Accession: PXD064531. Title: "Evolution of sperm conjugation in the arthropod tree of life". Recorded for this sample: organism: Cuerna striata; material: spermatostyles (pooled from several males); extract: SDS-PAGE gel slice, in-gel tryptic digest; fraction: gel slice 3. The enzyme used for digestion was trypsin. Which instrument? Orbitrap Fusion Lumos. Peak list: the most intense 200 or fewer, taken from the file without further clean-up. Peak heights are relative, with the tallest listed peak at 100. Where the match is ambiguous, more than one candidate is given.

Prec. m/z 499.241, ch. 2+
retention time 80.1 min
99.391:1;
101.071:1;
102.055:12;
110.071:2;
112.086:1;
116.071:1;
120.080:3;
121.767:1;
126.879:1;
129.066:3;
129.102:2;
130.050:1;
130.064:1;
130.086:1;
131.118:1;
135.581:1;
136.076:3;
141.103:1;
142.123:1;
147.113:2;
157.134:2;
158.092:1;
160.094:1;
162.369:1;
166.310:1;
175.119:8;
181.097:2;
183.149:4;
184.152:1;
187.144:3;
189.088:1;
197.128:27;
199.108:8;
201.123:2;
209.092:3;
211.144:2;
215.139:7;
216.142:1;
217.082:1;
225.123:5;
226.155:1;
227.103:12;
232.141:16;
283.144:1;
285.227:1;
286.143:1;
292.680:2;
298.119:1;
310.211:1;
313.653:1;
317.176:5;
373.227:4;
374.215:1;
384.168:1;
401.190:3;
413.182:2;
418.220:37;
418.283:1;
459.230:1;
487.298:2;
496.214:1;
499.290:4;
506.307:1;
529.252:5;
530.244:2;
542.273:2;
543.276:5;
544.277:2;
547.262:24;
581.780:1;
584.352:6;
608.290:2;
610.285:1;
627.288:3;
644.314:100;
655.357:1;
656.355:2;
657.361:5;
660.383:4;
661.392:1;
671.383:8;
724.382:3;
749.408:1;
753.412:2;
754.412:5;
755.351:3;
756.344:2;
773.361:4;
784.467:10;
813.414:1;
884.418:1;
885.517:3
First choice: [-17.0265]-QIEPEWGR
Probability: 99%
Cleavages seen: 6 of 7; Protein match: 15-hydroxyprostaglandin dehydrogenase (g.22184, A0A1B6EI92); Residues: 182-189; Residues whose order the peaks leave open: Q1-I2
Labelled peaks:
mz,ion
101.071,imm Q
102.055,imm E
112.086,imm R-NH3
158.092,y1-NH3+
175.119,y1+
197.128,a2+
199.108,EP-CO internal
209.092,EP-H2O internal
225.123,b2+
227.103,EP internal
232.141,y2+
313.653,y5-H2O++
401.190,y3-NH3+
413.182,PEW internal
418.220,y3+
529.252,y4-H2O+
547.262,y4+
627.288,y5-NH3+
644.314,y5+
755.351,y6-H2O+
773.361,y6+